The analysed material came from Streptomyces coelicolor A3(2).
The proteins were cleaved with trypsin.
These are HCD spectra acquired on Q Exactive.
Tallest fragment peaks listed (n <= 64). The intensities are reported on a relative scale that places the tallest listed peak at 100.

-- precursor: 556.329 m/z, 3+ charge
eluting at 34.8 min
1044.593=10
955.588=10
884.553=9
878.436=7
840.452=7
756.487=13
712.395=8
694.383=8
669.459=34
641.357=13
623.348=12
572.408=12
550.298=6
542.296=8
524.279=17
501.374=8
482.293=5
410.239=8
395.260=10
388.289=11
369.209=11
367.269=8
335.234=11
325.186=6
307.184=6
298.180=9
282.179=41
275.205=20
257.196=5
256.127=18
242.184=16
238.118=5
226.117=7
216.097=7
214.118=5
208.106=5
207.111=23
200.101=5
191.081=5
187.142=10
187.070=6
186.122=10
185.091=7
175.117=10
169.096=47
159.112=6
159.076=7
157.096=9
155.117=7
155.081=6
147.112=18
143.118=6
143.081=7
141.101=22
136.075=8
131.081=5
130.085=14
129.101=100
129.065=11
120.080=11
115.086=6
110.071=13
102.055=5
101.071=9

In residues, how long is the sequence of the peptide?
It has 17 residues.

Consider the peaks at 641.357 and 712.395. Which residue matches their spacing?
The residue mass of alanine (A) is 71.037, which matches the gap of 71.038.

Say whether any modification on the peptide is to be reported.
Modifications to report: none.

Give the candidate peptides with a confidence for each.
{"EGLKNVAAGASPALLKK": "99%"}

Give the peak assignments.
129.101  y1-18
282.179  internal PAL
669.459  y6
275.205  y2
256.127  internal ASP
147.112  y1
524.279  b5-18
130.085  y1-17
641.357  b6
756.487  y7
623.348  b6-18
572.408  y5
335.234  y6(2+)
388.289  y3
369.209  internal SPAL
955.588  y10
395.260  internal PALL
884.553  y9
501.374  y4
410.239  b4-18
694.383  b7-18
712.395  b7
840.452  b9
159.076  a2
216.097  internal GAS
187.070  b2
257.196  y2-18
102.055  a1
238.118  internal ASP-18
200.101  internal AAG